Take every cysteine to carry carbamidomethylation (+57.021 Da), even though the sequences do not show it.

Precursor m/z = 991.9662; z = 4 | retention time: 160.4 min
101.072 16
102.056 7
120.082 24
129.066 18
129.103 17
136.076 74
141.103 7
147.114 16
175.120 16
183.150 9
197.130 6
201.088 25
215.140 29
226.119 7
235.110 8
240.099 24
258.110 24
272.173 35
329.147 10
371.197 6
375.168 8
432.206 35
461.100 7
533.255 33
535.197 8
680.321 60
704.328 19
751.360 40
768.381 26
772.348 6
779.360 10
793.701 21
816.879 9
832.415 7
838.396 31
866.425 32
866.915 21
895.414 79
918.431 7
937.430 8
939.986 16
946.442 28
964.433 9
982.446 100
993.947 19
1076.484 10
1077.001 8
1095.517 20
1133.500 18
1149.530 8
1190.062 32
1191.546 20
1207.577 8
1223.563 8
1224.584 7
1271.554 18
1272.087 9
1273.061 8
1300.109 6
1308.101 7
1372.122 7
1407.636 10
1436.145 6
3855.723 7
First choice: PRCPGSLPEGQNNPQVCPYNLYAEQLSGSAFTCPR
Match probability: 99%
Formula: C169H258N50O55S3; Explained intensity: 73%; Source protein: Homogentisate 1,2-dioxygenase (HGD, Q93099); Protein positions: 19-53; Measured neutral mass: 3963.836 Da; Order not shown by the fragments: P1-L7, P8-N13, P14-Q15, P18-Y19, Y22-E24
Assigned peaks: 101.072 (imm(Q)), 102.056 (imm(E)), 120.082 (imm(F)), 136.076 (imm(Y)), 175.120 (y1+), 201.088 (internal AE), 226.119 (internal PQ), 235.110 (internal YA), 240.099 (internal EQ-H2O), 258.110 (internal EQ), 272.173 (y2+), 329.147 (internal AEQ), 371.197 (internal EQL), 375.168 (internal PYN), 432.206 (y3+), 533.255 (y4+), 535.197 (internal CPYN), 680.321 (y5+), 704.328 (b13++), 751.360 (y6+), 768.381 (b7+), 816.879 (b15++), 838.396 (y7+), 866.425 (b16++), 895.414 (y8+), 937.430 (b17-H2O++), 946.442 (b17++), 964.433 (y9-H2O+), 982.446 (y9+), 1076.484 (b19++), 1095.517 (y10+), 1133.500 (b20++), 1190.062 (b21++), 1223.563 (y11+), 1407.636 (b13+)

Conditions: This one is from Homo sapiens. Sample conditions: method: Q Exactive, LC-MS/MS. Fragmentation = HCD.